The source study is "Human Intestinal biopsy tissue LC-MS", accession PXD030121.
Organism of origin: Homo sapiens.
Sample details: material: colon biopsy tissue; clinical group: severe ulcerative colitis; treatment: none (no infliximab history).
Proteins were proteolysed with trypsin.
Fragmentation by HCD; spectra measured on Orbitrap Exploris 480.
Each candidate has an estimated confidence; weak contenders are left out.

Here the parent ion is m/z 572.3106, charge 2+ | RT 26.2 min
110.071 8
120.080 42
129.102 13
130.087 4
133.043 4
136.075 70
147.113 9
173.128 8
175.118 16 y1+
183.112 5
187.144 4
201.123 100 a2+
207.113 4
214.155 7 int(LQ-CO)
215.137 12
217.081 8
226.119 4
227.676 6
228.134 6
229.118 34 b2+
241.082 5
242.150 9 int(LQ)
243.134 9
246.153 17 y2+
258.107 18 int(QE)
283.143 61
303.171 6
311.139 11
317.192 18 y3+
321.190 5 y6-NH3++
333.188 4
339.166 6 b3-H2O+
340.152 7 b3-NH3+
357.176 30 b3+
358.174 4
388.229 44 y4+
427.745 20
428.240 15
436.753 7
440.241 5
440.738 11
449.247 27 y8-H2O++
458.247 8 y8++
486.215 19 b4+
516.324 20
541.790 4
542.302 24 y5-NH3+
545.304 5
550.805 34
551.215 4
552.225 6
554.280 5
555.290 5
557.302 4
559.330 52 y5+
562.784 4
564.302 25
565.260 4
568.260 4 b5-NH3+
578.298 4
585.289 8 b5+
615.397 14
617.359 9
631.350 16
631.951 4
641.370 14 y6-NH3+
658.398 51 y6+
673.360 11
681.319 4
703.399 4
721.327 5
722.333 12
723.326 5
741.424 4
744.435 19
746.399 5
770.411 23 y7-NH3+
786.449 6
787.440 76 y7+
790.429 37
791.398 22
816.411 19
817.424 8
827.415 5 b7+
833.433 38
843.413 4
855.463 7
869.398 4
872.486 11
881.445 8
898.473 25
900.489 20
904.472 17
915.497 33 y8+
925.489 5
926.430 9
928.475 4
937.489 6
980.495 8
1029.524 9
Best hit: DLQEVK[+43.0058]AAAR
Chance of being right: 90%
Alternatives: none in contention
PTMs: carbamylation on K6; Monoisotopic mass: 1142.6044 Da; Mass error: +2.0 ppm; Bonds covered: 8 of 9; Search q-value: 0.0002; Protein match: Talin-1 (TLN1, Q9Y490); Protein positions: 1063-1072; Organism: Homo sapiens; Order taken from the database: D1-L2